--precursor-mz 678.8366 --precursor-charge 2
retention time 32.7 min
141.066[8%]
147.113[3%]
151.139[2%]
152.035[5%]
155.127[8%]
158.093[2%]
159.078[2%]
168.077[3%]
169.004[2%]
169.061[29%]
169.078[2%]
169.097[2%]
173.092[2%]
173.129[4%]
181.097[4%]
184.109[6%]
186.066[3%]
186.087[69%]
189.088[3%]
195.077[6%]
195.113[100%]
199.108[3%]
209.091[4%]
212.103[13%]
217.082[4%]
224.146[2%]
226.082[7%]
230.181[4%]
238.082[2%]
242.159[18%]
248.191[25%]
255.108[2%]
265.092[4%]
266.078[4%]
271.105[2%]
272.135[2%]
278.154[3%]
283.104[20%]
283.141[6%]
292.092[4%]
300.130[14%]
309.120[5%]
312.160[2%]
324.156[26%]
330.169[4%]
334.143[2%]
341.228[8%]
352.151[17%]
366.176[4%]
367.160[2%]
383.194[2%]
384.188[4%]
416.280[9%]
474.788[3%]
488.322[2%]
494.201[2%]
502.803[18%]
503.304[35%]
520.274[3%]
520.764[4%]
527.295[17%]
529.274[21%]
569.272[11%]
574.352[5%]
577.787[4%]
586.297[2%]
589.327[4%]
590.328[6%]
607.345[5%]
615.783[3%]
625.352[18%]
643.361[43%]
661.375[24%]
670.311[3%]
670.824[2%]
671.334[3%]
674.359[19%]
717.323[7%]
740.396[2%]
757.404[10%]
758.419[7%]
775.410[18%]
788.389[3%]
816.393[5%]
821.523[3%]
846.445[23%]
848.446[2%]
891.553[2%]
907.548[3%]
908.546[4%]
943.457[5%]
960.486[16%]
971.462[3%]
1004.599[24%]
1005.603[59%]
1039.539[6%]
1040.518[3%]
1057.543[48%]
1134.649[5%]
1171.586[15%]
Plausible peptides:
1. GQNPNATFGEVSK(+8.01) (secure, 99%)
Elemental formula: C51[13C]6H89N15[15N]2O21 | Calculated monoisotopic mass: 1355.6561 Da | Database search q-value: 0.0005 | Precursor neutral mass: 1355.659 Da | Order taken from the database: G1-Q2, G9-E10
Labelled peaks: {"155.127": "y1", "158.093": "a2", "168.077": "b2-H2O", "169.061": "b2-NH3", "186.087": "b2", "224.146": "y2-H2O", "242.159": "y2", "272.135": "a3", "283.104": "b3-NH3", "283.141": "internal PNA", "300.130": "b3", "334.143": "internal FGE", "341.228": "y3", "384.188": "internal PNAT", "494.201": "b5-NH3", "520.274": "y10-H2O 2+", "520.764": "y10-NH3 2+", "527.295": "y5", "529.274": "y10 2+", "577.787": "y11-NH3 2+", "586.297": "y11 2+", "674.359": "y6", "757.404": "y7-H2O", "775.410": "y7", "846.445": "y8", "943.457": "y9-NH3", "960.486": "y9", "1039.539": "y10-H2O", "1040.518": "y10-NH3", "1057.543": "y10", "1171.586": "y11"}

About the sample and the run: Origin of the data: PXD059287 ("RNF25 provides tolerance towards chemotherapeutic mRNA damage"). The sample material stems from Homo sapiens. The sample: strain: HAP1; material: cells; dose: 5 µM; time: 4 hours; extract: diGly (ubiquitin remnant) peptide enrichment. Protease for the digest: trypsin. MS instrument: Q Exactive Plus | fragmentation: HCD.